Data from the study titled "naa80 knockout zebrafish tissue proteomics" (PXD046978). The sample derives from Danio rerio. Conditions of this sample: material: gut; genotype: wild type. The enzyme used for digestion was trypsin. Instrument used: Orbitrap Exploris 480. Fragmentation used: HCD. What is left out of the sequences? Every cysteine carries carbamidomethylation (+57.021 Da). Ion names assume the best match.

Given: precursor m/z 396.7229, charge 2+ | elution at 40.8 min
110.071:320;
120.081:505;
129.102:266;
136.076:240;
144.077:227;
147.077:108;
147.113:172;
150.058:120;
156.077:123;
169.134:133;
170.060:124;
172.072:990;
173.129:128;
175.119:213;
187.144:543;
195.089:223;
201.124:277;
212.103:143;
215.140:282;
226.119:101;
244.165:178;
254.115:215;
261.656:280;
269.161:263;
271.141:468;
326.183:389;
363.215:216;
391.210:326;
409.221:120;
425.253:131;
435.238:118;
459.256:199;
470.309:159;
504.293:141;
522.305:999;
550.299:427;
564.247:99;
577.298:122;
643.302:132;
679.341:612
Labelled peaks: 269.16 [y2 +HL], 326.18 [y3 +G], 425.25 [y4 +V], 522.31 [y5 +P], 261.66 [y5++], 172.07 [b2 +NG], 271.14 [b3 +V], 254.12 [b3-NH3], 144.08 [a2], 391.21 [internal PVGH], 110.07 [imm(H)]
Candidates, best first:
1. NGVPVGHL (secure)
PTMs: none
Formula: C35H57N11O10
Theoretical neutral mass: 791.4290 Da
Mass error: +2.8 ppm
Intensity explained: 43%
Cleavages seen: 5 of 7
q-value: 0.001
Organism: Danio rerio
Neutral mass: 791.431 Da
Peptide ends: one end was not made by the enzyme
Order not shown by the fragments: N1-G2, H7-L8